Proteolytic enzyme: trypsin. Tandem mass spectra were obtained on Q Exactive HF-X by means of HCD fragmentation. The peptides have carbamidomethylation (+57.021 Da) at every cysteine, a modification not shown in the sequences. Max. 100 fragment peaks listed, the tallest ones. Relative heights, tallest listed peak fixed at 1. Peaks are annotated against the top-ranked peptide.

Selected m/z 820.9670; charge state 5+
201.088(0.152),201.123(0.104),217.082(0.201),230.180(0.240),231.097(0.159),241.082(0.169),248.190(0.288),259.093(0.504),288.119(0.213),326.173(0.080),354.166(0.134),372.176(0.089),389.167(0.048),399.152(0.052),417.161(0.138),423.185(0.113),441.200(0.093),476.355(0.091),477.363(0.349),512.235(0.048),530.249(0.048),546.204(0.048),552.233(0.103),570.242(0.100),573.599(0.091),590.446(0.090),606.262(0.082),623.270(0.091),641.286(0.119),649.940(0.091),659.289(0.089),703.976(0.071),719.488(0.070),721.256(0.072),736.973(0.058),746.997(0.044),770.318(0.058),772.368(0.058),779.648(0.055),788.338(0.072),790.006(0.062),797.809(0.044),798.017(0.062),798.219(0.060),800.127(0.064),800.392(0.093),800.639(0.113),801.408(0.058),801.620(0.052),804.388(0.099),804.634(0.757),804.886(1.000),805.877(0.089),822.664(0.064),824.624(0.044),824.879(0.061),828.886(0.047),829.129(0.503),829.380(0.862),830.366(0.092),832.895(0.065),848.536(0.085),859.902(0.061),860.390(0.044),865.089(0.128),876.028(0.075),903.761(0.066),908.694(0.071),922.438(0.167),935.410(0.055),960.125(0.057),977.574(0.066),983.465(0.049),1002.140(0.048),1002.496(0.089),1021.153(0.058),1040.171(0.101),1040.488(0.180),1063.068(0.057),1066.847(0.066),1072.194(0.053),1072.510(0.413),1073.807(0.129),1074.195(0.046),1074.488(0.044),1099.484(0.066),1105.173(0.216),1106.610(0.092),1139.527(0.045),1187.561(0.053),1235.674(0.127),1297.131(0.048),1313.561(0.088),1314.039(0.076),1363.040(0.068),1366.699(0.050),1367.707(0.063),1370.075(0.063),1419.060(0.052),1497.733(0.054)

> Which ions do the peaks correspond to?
{"230.180": "y2-H2O", "231.097": "a2", "241.082": "b2-H2O", "248.190": "y2", "259.093": "b2", "288.119": "internal SEA", "354.166": "b3-H2O", "372.176": "b3", "417.161": "internal SEAE", "441.200": "b4-H2O", "477.363": "y4", "570.242": "b5-H2O", "590.446": "y5", "641.286": "b6-H2O", "659.289": "b6", "719.488": "y6", "770.318": "b7-H2O", "788.338": "b7", "804.886": "y13-H2O^2", "848.536": "y7", "865.089": "y22^3", "922.438": "y24^3", "960.125": "y25^3", "977.574": "y8", "1105.173": "y30^3", "1106.610": "y9", "1187.561": "y20^2", "1235.674": "y10", "1297.131": "y22^2", "1366.699": "y11", "1367.707": "y11 iso1", "1497.733": "y12"}

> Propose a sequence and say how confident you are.
#1 EEISEAEPGGGS[Phospho]LGDGR[Label:13C(6)]PPEESAHEMMEEEEEIPK[Label:2H(4)]PK[Label:2H(4)] - fairly high
#2 EEISEAEPGGGSLGDGR[Label:13C(6)]PPEES[Phospho]AHEMMEEEEEIPK[Label:2H(4)]PK[Label:2H(4)] - very low

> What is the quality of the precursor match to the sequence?
The computed m/z is 820.9692; the error is therefore -2.7 ppm.

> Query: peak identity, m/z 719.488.
The signal at m/z 719.488 corresponds to y6, namely the last 6 residues (EIPKPK), charge 1+.

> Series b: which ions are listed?
b2, b3, b6 and b7.